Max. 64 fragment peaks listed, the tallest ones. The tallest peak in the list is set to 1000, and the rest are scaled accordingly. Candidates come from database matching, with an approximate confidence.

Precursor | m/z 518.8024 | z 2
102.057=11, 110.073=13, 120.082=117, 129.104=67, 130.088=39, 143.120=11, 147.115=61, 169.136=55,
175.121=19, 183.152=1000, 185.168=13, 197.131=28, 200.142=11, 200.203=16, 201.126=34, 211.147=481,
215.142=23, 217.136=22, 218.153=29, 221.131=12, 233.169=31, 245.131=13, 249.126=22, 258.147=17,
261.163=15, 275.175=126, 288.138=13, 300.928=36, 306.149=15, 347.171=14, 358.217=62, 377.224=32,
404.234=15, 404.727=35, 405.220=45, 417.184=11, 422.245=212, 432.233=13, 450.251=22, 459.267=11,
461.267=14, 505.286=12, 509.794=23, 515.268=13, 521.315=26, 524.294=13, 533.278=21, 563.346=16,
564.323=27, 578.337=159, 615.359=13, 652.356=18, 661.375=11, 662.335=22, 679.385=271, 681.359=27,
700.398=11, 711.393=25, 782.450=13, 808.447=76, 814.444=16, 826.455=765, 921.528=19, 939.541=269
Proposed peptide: PLFTGVFGAK (confidence 99%)
Formula: C51H77N11O12 | Calculated monoisotopic mass: 1035.5753 Da | Precursor error: +14.4 ppm | Matched intensity: 87% | Bonds covered: 9 of 9 | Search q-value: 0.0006 | Measured neutral mass: 1035.590 Da
Marked peaks:
183.152: a2
826.455: y8
211.147: b2
679.385: y7
939.541: y9
422.245: y4
578.337: y6
275.175: y3
120.082: F immonium
808.447: y8-H2O
129.104: y1-H2O
358.217: b3
147.115: y1
405.220: y4-NH3
130.088: y1-NH3
404.727: y8-H2O++
201.126: y2-NH3
218.153: y2
521.315: y5
509.794: p-H2O++
249.126: internal-FT
921.528: y9-H2O
258.147: y3-NH3
306.149: internal-FTG
261.163: y5++
404.234: y4-H2O
461.267: y9-H2O++
615.359: b6
288.138: internal-FTG-H2O
221.131: internal-FT-CO
661.375: y7-H2O
459.267: b4
200.142: y2-H2O

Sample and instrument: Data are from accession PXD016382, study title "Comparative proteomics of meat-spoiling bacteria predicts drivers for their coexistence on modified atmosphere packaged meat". The sample: material: bacterial cells; medium: meat simulation medium; time: exponential growth phase. The digest was prepared with trypsin. For these measurements the instrument was Q Exactive HF-X and fragmentation was done by HCD.